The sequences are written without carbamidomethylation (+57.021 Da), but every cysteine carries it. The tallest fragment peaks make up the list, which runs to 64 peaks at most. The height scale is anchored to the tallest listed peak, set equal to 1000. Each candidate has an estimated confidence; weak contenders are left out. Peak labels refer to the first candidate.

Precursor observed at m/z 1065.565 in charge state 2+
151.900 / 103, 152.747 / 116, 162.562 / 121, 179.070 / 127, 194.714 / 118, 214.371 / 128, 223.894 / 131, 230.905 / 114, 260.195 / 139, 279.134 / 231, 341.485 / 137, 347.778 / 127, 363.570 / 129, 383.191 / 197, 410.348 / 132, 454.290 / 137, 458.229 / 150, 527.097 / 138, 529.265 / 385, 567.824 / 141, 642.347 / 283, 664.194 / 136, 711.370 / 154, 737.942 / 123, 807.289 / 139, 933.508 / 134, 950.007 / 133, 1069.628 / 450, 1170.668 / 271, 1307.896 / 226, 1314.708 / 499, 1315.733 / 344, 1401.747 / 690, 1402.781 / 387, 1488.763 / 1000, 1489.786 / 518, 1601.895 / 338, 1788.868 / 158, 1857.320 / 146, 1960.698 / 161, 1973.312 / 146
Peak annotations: 1488.763 [y13]; 1401.747 [y12]; 1314.708 [y11]; 1069.628 [y8]; 529.265 [b5]; 1601.895 [y14]; 642.347 [b6]; 1170.668 [y9]; 711.370 [b7-H2O]; 458.229 [b4]; 260.195 [y2]
Possible sequences:
  TIQDALSSGSTPK[+100.0160]ELLEIK - 0.85
PTMs: succinylation on K13 | Calculated mass: 2129.1103 Da | Matched intensity: 46% | Cleavages seen: 8 of 18 | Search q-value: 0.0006 | Protein match: Small ribosomal subunit protein uS17m (MRPS17, Q03246) | Protein positions: 130-148 | Order not fixed by the main ion series: T1-D4, G9-S10, P12-E17, I18-K19

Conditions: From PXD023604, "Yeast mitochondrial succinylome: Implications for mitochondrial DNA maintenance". Sample from Saccharomyces cerevisiae. The proteins underwent trypsin digestion. MS2 spectra: HCD, acquired on LTQ Orbitrap Elite.